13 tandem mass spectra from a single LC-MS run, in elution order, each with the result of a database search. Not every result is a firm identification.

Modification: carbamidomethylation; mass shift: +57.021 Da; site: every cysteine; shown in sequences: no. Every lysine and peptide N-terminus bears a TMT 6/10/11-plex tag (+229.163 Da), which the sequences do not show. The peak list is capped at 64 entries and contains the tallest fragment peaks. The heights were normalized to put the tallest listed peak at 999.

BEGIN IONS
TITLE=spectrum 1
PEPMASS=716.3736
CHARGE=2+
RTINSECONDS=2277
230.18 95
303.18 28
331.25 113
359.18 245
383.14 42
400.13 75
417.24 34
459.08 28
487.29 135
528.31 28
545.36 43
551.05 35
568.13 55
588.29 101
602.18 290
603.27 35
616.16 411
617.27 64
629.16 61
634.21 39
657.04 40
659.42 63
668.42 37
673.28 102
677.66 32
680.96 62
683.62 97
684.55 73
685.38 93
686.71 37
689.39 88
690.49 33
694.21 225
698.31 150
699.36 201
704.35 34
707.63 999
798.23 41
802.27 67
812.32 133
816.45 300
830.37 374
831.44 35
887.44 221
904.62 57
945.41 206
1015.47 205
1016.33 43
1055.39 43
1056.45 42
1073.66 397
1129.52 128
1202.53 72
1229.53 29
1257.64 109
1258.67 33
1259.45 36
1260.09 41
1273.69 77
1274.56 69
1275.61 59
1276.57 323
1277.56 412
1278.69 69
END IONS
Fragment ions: 303.18 (y2 +QR); 417.24 (y3 +N); 545.36 (y4 +Q); 602.18 (y5 +G); 816.45 (y7 +TL); 945.41 (y8 +E); 1073.66 (y9 +Q); 359.18 (b1 +E); 487.29 (b2 +Q); 616.16 (b3 +E); 830.37 (b5 +TL); 887.44 (b6 +G); 1015.47 (b7 +Q); 1129.52 (b8 +N); 1257.64 (b9 +Q); 400.13 (y3-17); 698.31 (y6-17); 1055.39 (y9-18); 699.36 (b4-18); 812.32 (b5-18); 331.25 (a1); 588.29 (a3); 689.39 (a4); 707.63 (parent-18^2); 603.27 (y5 13C); 617.27 (b3 13C); 831.44 (b5 13C); 1016.33 (b7 13C); 1258.67 (b9 13C)
Proposed peptide: EQETLGQNQR
Match probability: 99%
Cleavages seen: 8 of 9 | Order not fixed by the main ion series: T4-L5

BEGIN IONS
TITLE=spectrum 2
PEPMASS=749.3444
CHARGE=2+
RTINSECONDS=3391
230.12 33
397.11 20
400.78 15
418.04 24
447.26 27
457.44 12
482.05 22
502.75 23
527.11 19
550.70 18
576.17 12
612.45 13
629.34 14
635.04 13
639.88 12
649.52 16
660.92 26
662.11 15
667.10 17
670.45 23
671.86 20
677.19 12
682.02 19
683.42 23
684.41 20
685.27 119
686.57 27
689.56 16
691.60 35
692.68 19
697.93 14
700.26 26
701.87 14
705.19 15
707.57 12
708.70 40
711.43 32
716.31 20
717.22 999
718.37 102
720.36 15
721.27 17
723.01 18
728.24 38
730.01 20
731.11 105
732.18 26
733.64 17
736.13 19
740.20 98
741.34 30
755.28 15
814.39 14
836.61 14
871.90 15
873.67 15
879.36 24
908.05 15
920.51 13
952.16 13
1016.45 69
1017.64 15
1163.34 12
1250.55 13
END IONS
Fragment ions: 482.05 (y3 +M[+15.9949]CR); 1016.45 (b8); 740.20 (parent-18^2); 1017.64 (b8 13C)
Proposed peptide: AGVNICGDM[+15.9949]CR
Match probability: 90%
Cleavages seen: 1 of 10 | Order not fixed by the main ion series: A1-D8, M9-R11

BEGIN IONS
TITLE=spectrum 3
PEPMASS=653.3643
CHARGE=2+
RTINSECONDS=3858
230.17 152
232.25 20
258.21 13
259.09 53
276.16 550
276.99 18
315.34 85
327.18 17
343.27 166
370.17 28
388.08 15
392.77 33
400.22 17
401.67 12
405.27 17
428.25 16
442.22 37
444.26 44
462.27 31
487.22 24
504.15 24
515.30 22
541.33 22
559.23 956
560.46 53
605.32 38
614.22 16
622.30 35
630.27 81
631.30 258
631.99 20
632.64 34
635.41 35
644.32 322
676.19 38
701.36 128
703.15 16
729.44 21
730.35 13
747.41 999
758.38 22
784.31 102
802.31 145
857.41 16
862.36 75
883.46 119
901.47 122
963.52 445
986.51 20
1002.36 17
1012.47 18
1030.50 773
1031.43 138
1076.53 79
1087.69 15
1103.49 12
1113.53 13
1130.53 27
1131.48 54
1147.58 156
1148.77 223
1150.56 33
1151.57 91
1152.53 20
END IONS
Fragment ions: 276.16 (y2 +TR); 504.15 (y4 +VE); 605.32 (y5 +T); 676.19 (y6 +A); 747.41 (y7 +A); 862.36 (y8 +D); 963.52 (y9 +T); 343.27 (b1 +I); 444.26 (b2 +T); 559.23 (b3 +D); 630.27 (b4 +A); 701.36 (b5 +A); 802.31 (b6 +T); 901.47 (b7 +V); 1030.50 (b8 +E); 1131.48 (b9 +T); 259.09 (y2-17); 487.22 (y4-17); 729.44 (y7-18); 541.33 (b3-18); 784.31 (b6-18); 883.46 (b7-18); 1012.47 (b8-18); 1113.53 (b9-18); 315.34 (a1); 644.32 (parent-18^2); 1031.43 (b8 13C)
Proposed peptide: ITDAATVETR
Match probability: 60%
Runners-up: LTDAATVETR 40%
Leucine and isoleucine cannot be told apart here.

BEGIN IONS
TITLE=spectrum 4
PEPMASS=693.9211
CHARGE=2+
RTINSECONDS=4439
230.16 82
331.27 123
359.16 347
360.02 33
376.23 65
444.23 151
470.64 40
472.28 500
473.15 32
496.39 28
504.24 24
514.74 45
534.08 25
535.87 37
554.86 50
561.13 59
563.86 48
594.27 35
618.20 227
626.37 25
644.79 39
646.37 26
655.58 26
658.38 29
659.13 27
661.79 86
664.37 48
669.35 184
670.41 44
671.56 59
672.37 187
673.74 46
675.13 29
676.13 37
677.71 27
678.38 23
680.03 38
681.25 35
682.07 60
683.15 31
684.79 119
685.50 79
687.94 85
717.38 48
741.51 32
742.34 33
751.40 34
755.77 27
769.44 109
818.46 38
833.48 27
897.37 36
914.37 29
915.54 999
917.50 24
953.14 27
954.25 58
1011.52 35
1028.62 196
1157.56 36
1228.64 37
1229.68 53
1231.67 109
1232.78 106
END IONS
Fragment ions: 376.23 (y1 +K); 504.24 (y2 +Q); 618.20 (y4 +GG); 717.38 (y5 +V); 818.46 (y6 +T); 915.54 (y7 +P); 1028.62 (y8 +I); 359.16 (b1 +E); 472.28 (b2 +I); 670.41 (b4 +PT); 769.44 (b5 +V); 751.40 (b5-18); 331.27 (a1); 444.23 (a2); 684.79 (parent-18^2); 360.02 (b1 13C); 473.15 (b2 13C)
Proposed peptide: EIPTVGGQK
Match probability: 99%
Cleavages seen: 7 of 8 | Order not fixed by the main ion series: none

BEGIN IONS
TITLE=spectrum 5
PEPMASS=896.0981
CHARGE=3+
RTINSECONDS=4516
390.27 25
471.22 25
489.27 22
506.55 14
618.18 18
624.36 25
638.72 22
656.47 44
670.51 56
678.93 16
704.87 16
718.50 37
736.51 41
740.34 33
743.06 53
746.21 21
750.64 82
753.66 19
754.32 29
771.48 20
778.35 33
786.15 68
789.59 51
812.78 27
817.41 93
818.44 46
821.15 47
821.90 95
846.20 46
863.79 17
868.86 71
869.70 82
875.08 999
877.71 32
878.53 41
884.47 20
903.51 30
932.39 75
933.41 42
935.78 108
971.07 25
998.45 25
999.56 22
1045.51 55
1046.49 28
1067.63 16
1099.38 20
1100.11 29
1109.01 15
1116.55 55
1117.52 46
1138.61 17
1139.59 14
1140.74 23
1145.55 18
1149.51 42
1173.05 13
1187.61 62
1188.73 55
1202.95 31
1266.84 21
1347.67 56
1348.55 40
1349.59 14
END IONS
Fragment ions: 390.27 (y4); 489.27 (y5 +V); 817.41 (y8 +AQE); 932.39 (y9 +D); 1045.51 (y10 +I); 1116.55 (y11 +A); 1187.61 (y12 +A); 1347.67 (y13 +C); 743.06 (y14^2 +H); 740.34 (b6); 998.45 (b8 +EE); 1145.55 (b9 +M[+15.9949]); 750.64 (b12^2 +GHC); 935.78 (b16^2); 971.07 (b17^2 +A); 818.44 (y8 13C); 933.41 (y9 13C); 1046.49 (y10 13C); 1188.73 (y12 13C); 1348.55 (y13 13C)
Proposed peptide: LGAPTAEEM[+15.9949]GHCAAIDAQEVGGTR
Match probability: 99%
Cleavages seen: 13 of 23 | Order not fixed by the main ion series: L1-A6, Q18-E19, G21-R24

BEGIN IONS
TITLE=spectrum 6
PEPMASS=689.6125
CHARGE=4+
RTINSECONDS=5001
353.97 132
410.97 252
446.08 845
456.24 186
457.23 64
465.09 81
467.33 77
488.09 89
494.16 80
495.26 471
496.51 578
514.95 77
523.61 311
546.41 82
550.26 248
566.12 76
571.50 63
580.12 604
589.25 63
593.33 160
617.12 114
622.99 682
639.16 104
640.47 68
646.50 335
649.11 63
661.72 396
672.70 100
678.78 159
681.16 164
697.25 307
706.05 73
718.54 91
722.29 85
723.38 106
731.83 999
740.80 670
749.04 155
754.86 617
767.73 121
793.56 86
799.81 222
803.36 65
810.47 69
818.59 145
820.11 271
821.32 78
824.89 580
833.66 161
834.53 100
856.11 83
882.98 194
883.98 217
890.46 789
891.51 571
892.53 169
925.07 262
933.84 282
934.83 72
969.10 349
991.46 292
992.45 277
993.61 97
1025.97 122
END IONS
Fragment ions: 456.24 (y4); 593.33 (y5 +H); 722.29 (y6 +E); 793.56 (y7 +A); 890.46 (y8 +P); 991.46 (y9 +T); 496.51 (y9^2); 639.16 (y11^2 +WV); 856.11 (y15^2); 1025.97 (y18^2 +NPQ); 495.26 (b3 +GAH); 353.97 (b5^2 +PN); 410.97 (b6^2 +N); 523.61 (b8^2 +PQ); 580.12 (b9^2 +I); 697.25 (b11^2 +YA); 740.80 (b12^2 +S); 833.66 (b13^2 +W); 882.98 (b14^2 +V); 933.84 (b15^2 +T); 803.36 (b6-17); 467.33 (a3); 799.81 (y14^2 or b20^3); 457.23 (y4 13C); 891.51 (y8 13C)
Proposed peptide: GAHPNNPQIYASWVTPAEHPAIR
Match probability: 99%
Cleavages seen: 14 of 22 | Order not fixed by the main ion series: G1-H3, P4-N5, P7-Q8, Y10-A11, P20-R23

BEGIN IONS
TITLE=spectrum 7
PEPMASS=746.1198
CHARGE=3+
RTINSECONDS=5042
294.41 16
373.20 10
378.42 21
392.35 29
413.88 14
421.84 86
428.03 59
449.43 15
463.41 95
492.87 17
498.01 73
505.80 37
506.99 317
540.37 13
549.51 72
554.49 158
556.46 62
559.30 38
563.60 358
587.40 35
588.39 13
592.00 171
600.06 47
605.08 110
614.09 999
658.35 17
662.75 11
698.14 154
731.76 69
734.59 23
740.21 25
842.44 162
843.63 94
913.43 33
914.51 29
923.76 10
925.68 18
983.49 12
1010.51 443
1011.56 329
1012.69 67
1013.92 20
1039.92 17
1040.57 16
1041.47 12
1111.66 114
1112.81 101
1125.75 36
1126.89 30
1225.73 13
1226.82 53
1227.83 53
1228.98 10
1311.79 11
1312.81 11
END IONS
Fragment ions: 559.30 (y5); 658.35 (y6 +V); 842.44 (y8 +PS); 421.84 (y8^2); 913.43 (y9 +A); 1010.51 (y10 +P); 505.80 (y10^2); 1111.66 (y11 +T); 556.46 (y11^2); 1311.79 (y13 +SI); 587.40 (b1 +K); 392.35 (b3^2 +PV); 428.03 (b4^2 +A); 463.41 (b5^2 +A); 1012.69 (b6 +S); 506.99 (b6^2); 1125.75 (b7 +I); 563.60 (b7^2); 1226.82 (b8 +T); 614.09 (b8^2); 698.14 (b10^2 +PA); 554.49 (b7-18^2); 605.08 (b8-18^2); 740.21 (parent-18^3); 588.39 (b1 13C); 843.63 (y8 13C); 1011.56 (y10 13C); 1112.81 (y11 13C); 1126.89 (b7 13C)
Proposed peptide: KPVAASITPAPSVSVTPR
Match probability: 99%
Cleavages seen: 11 of 17 | Order not fixed by the main ion series: P2-V3, P11-S12, S14-R18

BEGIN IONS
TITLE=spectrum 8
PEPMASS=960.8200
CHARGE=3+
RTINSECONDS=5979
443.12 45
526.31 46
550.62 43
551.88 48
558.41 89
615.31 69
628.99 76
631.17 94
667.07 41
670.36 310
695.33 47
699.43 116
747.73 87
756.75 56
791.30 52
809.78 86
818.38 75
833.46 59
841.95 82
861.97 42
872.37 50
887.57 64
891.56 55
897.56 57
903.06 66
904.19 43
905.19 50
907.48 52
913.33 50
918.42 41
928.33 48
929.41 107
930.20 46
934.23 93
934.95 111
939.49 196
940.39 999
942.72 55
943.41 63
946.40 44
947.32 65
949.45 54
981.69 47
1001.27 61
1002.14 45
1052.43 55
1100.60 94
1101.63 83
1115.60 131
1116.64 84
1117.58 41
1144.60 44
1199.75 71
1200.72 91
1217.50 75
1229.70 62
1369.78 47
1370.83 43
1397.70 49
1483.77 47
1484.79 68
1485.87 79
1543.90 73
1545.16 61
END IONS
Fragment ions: 695.33 (y4); 1115.60 (y8); 558.41 (y8^2); 1229.70 (y9 +N); 1397.70 (y11 +PA); 699.43 (y11^2); 940.39 (y16^2); 887.57 (b5); 1100.60 (b7 +NV); 1199.75 (b8 +V); 1369.78 (b10 +GL); 1483.77 (b11 +N); 747.73 (y12-18^2); 670.36 (b3-17); 1101.63 (b7 13C); 1116.64 (y8 13C); 1370.83 (b10 13C)
Proposed peptide: MYYAENVVGLNPANPDAHTM[+15.9949]AK
Match probability: 99%
Cleavages seen: 9 of 21 | Order not fixed by the main ion series: M1-E5, G9-L10, P12-A13, P15-H18, T19-K22

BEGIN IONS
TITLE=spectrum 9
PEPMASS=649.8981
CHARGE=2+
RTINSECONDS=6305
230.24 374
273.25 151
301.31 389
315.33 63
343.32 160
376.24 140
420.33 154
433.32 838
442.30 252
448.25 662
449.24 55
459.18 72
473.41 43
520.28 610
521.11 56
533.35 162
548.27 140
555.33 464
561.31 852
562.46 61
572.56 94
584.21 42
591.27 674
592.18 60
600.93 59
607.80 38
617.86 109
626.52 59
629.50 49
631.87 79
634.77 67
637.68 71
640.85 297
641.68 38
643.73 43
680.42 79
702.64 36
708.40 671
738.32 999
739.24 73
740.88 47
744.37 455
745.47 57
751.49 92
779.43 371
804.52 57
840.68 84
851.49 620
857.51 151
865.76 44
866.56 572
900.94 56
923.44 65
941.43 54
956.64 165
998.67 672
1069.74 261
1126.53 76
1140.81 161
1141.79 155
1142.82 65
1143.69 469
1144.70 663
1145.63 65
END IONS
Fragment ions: 376.24 (y1 +K); 433.32 (y2 +G); 520.28 (y3 +S); 591.27 (y4 +A); 738.32 (y5 +F); 851.49 (y6 +L); 998.67 (y7 +F); 301.31 (b1 +A); 448.25 (b2 +F); 561.31 (b3 +L); 708.40 (b4 +F); 779.43 (b5 +A); 866.56 (b6 +S); 923.44 (b7 +G); 273.25 (a1); 420.33 (a2); 533.35 (a3); 680.42 (a4); 751.49 (a5); 640.85 (parent-18^2); 449.24 (b2 13C); 521.11 (y3 13C); 562.46 (b3 13C); 592.18 (y4 13C); 739.24 (y5 13C)
Proposed peptide: AFLFASGK
Match probability: 99%
Cleavages seen: 7 of 7 | Order not fixed by the main ion series: none

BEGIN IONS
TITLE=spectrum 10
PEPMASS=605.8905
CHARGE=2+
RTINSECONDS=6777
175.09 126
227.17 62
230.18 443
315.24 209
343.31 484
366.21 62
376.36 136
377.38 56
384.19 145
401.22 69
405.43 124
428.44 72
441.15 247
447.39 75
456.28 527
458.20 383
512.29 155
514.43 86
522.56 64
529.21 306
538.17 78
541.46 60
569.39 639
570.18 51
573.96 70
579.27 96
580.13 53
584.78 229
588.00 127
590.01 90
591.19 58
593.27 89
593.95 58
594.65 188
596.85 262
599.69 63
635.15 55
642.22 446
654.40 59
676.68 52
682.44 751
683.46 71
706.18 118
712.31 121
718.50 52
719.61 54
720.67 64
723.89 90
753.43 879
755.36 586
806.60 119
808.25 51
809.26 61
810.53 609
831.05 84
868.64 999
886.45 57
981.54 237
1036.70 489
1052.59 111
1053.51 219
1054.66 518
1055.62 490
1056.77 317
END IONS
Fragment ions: 175.09 (y1 +R); 458.20 (y4 +DPA); 755.36 (y7 +AIL); 456.28 (b2 +LL); 753.43 (b5 +AIL); 1036.70 (b8 +DPA); 441.15 (y4-17); 315.24 (a1); 428.44 (a2); 343.31 (y3 or b1); 868.64 (y8 or b6); 596.85 (parent-18^2)
Proposed peptide: LLAILDPAR
Match probability: 50%
Runners-up: PTTPALLLR 10%; LLIALDPAR 10%

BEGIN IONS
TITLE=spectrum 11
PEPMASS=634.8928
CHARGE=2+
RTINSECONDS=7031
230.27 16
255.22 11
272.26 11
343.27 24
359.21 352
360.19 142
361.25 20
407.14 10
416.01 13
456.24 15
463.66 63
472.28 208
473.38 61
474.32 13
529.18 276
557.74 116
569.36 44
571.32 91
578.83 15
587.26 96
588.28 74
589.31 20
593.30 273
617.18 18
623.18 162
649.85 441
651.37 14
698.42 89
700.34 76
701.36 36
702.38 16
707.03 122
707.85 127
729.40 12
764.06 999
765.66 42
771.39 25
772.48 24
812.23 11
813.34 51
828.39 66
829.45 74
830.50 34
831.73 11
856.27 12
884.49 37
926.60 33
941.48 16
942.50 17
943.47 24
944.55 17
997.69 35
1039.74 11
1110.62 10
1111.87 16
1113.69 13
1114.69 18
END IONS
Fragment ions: 569.36 (y5); 698.42 (y6 +E); 926.60 (y8 +ID); 463.66 (y8^2); 343.27 (b1 +L); 571.32 (b3 +ID); 700.34 (b4 +E); 884.49 (b6 +LA); 997.69 (b7 +I); 701.36 (b4 13C)
Proposed peptide: LIDELAIPR
Match probability: 90%
Cleavages seen: 5 of 8 | Order not fixed by the main ion series: I2-D3, L5-A6, P8-R9

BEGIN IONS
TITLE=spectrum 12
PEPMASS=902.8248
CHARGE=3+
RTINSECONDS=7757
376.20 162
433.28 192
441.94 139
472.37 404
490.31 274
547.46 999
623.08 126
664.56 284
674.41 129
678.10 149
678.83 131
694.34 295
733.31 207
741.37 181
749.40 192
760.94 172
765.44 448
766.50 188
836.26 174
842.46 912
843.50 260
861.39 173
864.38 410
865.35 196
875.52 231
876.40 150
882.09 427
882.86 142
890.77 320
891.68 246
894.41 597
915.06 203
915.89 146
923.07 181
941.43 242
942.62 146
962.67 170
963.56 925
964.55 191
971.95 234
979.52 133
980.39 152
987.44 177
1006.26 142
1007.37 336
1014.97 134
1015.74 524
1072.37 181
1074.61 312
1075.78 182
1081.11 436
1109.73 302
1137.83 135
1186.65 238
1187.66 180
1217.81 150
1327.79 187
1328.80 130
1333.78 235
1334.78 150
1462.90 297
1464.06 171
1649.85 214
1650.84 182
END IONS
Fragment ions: 376.20 (y1 +K); 433.28 (y2 +G); 490.31 (y3 +G); 694.34 (y5 +M[+15.9949]G); 765.44 (y6 +A); 674.41 (b4); 1074.61 (b9); 1327.79 (b12 +PGV); 664.56 (b12^2); 915.06 (b17^2); 1007.37 (b19^2 +LA); 1137.83 (b22^2 +M[+15.9949]GG); 472.37 (y3-18); 962.67 (b18-18^2); 547.46 (y4 or a3); 766.50 (y6 13C); 1075.78 (b9 13C); 1328.80 (b12 13C)
Proposed peptide: MTIVTNAGGPGVLTTDALAM[+15.9949]GGGK
Match probability: 90%
Cleavages seen: 9 of 23 | Order not fixed by the main ion series: M1-V4, T5-G9, P10-V12, L13-A17, M20-G21

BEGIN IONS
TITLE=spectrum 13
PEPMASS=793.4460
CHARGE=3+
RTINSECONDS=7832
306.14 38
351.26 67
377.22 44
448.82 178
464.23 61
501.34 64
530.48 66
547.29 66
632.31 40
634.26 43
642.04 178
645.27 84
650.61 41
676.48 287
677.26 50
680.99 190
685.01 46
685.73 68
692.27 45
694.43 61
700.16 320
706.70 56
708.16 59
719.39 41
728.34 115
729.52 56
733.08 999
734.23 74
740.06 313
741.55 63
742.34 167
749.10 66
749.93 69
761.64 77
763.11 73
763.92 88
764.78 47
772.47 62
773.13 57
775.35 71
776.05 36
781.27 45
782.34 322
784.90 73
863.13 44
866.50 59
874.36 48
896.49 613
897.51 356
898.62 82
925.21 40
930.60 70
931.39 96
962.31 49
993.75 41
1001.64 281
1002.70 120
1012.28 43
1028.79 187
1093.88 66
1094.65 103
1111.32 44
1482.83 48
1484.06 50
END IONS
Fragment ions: 530.48 (y3 +PGK); 728.34 (y5 +PT); 896.49 (y7 +PA); 448.82 (y7^2); 377.22 (b1 +M[+15.9949]); 708.16 (b4 +AEM); 642.04 (b10^2); 1482.83 (b12 +SL); 742.34 (b12^2); 782.34 (y6-17); 676.48 (b11-18^2); 733.08 (b12-18^2); 1001.64 (y18^2 or b7); 729.52 (y5 13C); 897.51 (y7 13C)
Proposed peptide: M[+15.9949]AEMPPVPALSLPAPTPGK
Match probability: 75%
Runners-up: MAEM[+15.9949]PPVPALSLPAPTPGK 15%
The site of the modification is ambiguous.

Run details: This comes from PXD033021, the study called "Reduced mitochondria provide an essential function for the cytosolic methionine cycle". Taxon: Paratrimastix pyriformis. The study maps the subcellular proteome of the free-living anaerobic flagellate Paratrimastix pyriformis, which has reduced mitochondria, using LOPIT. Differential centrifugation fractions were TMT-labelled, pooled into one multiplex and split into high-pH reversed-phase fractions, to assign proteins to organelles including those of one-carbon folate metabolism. Experimental condition: material: cells; tmt channels: differential centrifugation subcellular fractions (LOPIT). Protease: trypsin. Acquisition details: instrument Orbitrap Fusion, fragmentation CID. Expect fragment mass errors of up to 0.5 m/z.